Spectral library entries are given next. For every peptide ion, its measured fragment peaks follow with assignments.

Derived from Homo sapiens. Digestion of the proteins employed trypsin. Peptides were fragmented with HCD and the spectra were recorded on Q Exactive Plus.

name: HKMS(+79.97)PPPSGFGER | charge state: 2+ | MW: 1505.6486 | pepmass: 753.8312
mz	int (%)	assignment
102.055	1.3	immonium E
104.830	4.0
110.064	2.0
110.072	100.0	immonium H
110.077	1.6
110.080	1.5
112.087	1.4	immonium R-NH3
115.087	1.6
127.051	1.5
127.060	3.3
129.066	2.1
129.102	56.6
130.086	1.7
138.066	5.3
143.082	1.2
147.076	1.1
147.112	4.2
153.102	2.2
155.092	6.4
157.060	1.7
167.081	5.5
175.119	14.1	y1
195.076	2.3
201.123	1.1
225.106	1.5
226.155	1.2
229.119	1.2
231.123	1.5
244.092	13.2
244.164	6.7
248.150	23.6	b2-H2O
249.132	1.4	b2-NH3
250.118	3.8
260.142	4.6	int(KM)
266.161	42.2	b2
270.126	1.7
299.154	1.8
312.156	1.3
318.155	1.2
329.181	4.4
344.153	4.1	y3-NH3
357.176	1.9
361.182	4.1	y3
362.161	1.2
379.191	18.9	b3-H2O
380.189	1.4
397.202	7.5	b3
400.264	1.6
423.706	4.0	y8²⁺
442.265	1.8
448.212	4.9
449.200	1.2
466.223	40.0	b4-H3PO4
469.754	1.2
472.233	5.4	y9²⁺
484.231	1.2
506.746	1.2	y10-H3PO4²⁺
526.297	2.3
565.273	2.3	y5
572.265	1.6	y11-H3PO4²⁺
582.836	2.0
625.412	6.9
636.309	5.0	y12-H3PO4²⁺
640.335	1.2
672.303	1.3
685.295	4.3	y12²⁺
687.308	1.5
694.435	2.3
695.838	10.6
704.386	7.3
704.843	26.2	p-H3PO4²⁺
713.848	4.0
749.359	6.9	y7
769.343	1.5
786.370	1.5
787.364	1.5
792.417	1.3
809.460	4.2
828.391	1.4	y8-H2O
829.370	4.0
846.409	16.6	y8
883.428	1.9
925.445	6.6	y9-H2O
926.432	6.2	y9-NH3
938.499	7.0
939.482	1.5
943.462	88.3	y9
944.296	1.3
994.468	2.2
1012.483	19.8	y10-H3PO4
1030.484	3.5
1051.580	1.9
1052.603	1.3
1125.507	1.2
1143.524	50.5	y11-H3PO4
1161.515	5.1
1162.543	4.4
1271.601	2.2
1272.626	1.2
1299.603	4.1
Conf.: 99%